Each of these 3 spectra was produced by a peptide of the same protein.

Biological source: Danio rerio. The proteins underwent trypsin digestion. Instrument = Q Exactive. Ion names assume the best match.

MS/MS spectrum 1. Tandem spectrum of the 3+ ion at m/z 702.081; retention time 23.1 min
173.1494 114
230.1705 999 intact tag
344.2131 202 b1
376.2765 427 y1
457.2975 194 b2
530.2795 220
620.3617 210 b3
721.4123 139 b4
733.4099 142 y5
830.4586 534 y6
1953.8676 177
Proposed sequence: [+229.1629]-NIYTPVK[+229.1629]PGQGDK[+229.1629], probability 0.99

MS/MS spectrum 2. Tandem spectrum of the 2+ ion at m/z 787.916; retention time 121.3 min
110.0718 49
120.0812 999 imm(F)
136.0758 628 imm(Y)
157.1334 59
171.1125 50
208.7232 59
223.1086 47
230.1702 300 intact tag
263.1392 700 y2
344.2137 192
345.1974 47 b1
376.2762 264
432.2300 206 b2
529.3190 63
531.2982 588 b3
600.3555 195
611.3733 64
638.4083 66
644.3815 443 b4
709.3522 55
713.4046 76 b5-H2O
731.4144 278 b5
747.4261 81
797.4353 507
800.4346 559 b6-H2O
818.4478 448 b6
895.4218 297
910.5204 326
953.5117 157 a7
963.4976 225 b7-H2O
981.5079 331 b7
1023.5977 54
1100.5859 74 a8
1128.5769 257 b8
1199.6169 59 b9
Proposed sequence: [+229.1629]-DSVISSYFAIPF, probability 0.99

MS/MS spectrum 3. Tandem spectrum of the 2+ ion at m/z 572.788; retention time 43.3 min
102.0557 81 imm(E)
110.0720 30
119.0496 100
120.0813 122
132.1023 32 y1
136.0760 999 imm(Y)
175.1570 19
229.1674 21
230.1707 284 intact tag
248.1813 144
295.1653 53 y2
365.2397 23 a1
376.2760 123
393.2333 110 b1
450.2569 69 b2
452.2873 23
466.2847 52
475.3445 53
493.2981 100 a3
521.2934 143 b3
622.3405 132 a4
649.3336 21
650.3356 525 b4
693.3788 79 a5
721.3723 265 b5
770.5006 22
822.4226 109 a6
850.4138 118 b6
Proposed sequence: [+229.1629]-YGAEAEYL, probability 0.99

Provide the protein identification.
Uncharacterized protein ces2b (ces2b, A0A8M9PZ17).